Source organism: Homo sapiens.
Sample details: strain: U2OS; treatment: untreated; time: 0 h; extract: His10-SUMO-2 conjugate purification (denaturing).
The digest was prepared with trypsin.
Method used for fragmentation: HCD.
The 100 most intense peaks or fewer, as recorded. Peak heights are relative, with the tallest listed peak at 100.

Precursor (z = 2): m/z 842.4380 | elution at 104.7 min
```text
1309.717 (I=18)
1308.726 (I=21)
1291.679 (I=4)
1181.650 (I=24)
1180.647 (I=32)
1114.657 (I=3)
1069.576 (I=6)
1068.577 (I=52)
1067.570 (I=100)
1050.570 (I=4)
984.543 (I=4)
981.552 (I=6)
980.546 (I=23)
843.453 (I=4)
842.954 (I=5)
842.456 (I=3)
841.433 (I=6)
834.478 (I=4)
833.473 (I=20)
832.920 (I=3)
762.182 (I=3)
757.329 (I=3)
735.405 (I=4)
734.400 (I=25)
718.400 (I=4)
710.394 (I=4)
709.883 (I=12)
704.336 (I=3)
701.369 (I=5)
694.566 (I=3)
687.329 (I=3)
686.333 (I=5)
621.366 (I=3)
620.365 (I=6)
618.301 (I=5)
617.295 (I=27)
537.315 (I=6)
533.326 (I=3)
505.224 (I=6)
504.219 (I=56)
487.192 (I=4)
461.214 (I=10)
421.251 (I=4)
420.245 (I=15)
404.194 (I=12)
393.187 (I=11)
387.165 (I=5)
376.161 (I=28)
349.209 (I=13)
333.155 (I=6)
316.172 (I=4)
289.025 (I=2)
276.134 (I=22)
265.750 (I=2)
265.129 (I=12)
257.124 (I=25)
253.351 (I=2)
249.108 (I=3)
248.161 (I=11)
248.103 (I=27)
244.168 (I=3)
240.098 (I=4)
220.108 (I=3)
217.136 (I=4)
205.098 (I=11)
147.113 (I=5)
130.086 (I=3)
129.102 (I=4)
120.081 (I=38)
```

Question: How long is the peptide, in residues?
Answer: 15 residues long.

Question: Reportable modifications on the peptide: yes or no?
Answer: Yes. Modification entry: carbamylation on the N-terminus.

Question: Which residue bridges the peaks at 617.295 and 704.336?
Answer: Observed difference: 87.041. Matching residue: serine (S). Residue mass: 87.032.

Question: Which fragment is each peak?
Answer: 147.113: y1 +K, 248.161: y2 +T, 349.209: y3 +T, 420.245: y4 +A, 533.326: y5 +I, 620.365: y6 +S, 734.400: y7 +N, 833.473: y8 +V, 980.546: y9 +F, 1067.570: y10 +S, 1180.647: y11 +I, 1308.726: y12 +Q, 248.103: b2 +[Carbamyl]-GF, 376.161: b3 +Q, 504.219: b4 +Q, 617.295: b5 +I, 704.336: b6 +S, 129.102: y1-H2O, 130.086: y1-NH3, 1291.679: y12-NH3, 709.883: y13-H2O++, 487.192: b4-NH3, 686.333: b6-H2O, 220.108: a2, 257.124: int(QQ), 276.134: int(FQ), 404.194: int(FQQ), 120.081: immonium F, 249.108: b2 isotope, 421.251: y4 isotope, 505.224: b4 isotope, 618.301: b5 isotope, 621.366: y6 isotope, 735.405: y7 isotope, 834.478: y8 isotope, 981.552: y9 isotope, 1068.577: y10 isotope, 1069.576: y10 2nd isotope, 1181.650: y11 isotope

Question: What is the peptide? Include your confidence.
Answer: [Carbamyl]-GFQQISFVNSIATTK
Confidence in the match: firm, 99%
Other contenders: n/a

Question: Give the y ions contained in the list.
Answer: y1, y2, y3, y4, y5, y6, y7, y8, y9, y10, y11 and y12.

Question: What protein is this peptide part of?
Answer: DNA topoisomerase 2-beta (TOP2B, Q02880), residues 328 to 342.

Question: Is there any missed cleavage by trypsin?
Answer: Zero.

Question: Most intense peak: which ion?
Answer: The ion observed at m/z 1067.570 is y10. It represents the last 10 residues (SFVNSIATTK), charge 1+.